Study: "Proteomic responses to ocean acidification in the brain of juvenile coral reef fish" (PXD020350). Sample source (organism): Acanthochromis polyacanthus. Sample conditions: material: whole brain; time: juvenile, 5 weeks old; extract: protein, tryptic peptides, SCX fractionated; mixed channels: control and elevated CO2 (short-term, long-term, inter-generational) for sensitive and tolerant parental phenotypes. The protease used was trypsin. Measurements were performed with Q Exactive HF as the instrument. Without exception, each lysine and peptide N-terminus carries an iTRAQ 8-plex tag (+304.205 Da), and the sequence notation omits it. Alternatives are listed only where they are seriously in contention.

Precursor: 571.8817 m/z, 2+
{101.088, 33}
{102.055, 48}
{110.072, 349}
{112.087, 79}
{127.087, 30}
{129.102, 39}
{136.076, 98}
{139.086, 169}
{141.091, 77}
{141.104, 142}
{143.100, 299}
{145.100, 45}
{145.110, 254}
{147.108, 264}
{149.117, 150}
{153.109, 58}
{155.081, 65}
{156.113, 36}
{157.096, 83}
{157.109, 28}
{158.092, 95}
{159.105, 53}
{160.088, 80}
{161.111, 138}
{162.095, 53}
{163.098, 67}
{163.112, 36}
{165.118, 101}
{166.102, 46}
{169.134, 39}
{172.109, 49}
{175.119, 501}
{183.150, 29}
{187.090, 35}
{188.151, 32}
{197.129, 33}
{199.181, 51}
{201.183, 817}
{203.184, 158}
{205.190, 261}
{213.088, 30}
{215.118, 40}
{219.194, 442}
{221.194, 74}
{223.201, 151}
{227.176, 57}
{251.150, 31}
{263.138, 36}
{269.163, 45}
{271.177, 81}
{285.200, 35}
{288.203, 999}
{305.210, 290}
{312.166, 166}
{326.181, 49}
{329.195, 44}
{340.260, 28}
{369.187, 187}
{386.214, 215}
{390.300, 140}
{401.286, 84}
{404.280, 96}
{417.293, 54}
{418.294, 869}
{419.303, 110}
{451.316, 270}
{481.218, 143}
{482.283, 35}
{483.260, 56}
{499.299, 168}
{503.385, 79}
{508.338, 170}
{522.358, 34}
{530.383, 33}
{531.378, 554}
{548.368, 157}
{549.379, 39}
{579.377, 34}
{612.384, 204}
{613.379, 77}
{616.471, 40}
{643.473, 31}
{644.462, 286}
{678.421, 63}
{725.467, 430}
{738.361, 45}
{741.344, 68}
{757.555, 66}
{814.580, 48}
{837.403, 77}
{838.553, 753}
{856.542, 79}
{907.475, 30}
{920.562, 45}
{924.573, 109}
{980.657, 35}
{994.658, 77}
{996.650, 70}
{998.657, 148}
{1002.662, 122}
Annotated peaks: 175.119 is y1, 329.195 is y3, 386.214 is y4, 499.299 is y5, 612.384 is y6, 725.467 is y7, 418.294 is b1, 531.378 is b2, 644.462 is b3, 757.555 is b4, 814.580 is b5, 157.109 is y1-H2O, 158.092 is y1-NH3, 312.166 is y3-NH3, 369.187 is y4-NH3, 390.300 is a1, 503.385 is a2, 616.471 is a3, 340.260 is LLL internal, 112.087 is imm(R-NH3)
Proposed sequence: LLLLGPGR (99%)
PTMs: only the fixed ones; Chemical formula: C46[13C]7H95N14[15N]O12; Precursor mass error: -0.1 ppm; Intensity explained: 30%; Measured neutral mass: 1141.749 Da; Residues the ladder does not order: P6-G7